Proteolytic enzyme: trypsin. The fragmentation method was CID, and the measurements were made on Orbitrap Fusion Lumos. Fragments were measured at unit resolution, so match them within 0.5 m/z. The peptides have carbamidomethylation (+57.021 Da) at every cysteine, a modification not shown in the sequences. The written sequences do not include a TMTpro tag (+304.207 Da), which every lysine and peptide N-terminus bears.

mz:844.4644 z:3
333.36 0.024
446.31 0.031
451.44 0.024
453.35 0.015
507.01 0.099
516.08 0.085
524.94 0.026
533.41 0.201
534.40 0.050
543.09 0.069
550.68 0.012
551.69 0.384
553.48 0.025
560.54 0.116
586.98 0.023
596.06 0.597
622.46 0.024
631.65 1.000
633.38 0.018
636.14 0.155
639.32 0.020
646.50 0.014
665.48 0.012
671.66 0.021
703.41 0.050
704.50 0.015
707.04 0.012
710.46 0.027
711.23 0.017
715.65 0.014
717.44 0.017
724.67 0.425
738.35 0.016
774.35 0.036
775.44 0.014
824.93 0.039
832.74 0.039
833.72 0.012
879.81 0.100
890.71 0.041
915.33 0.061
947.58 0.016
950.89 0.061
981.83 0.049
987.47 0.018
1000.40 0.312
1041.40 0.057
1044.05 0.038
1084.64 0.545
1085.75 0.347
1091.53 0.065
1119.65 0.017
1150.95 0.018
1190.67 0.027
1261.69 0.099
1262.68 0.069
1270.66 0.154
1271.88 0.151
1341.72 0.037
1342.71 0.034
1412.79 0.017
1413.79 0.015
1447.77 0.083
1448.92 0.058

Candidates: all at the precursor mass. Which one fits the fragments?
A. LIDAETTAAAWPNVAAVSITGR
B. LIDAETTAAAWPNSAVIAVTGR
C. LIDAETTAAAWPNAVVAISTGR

Candidate A.

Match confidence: firm
Matched peaks: y4 (446.31), y5 (533.41), y5 M+1 (534.40), y11 2+ (543.09), b8 2+ (560.54), b9 2+ (596.06), b10 2+ (631.65), y12 2+ (636.14), y13 2+ (671.66), y7 (703.41), y7 M+1 (704.50), b4 (717.44), b11 2+ (724.67), y8 (774.35), y8 M+1 (775.44), b14 2+ (879.81), b6 (947.58), b17 2+ (1000.40), y11 (1084.64), y11 M+1 (1085.75), b8 (1119.65), b9 (1190.67), b10 (1261.69), b10 M+1 (1262.68), y12 (1270.66), y13 (1341.72), y13 M+1 (1342.71), y14 (1412.79), y14 M+1 (1413.79), b11 (1447.77), b11 M+1 (1448.92)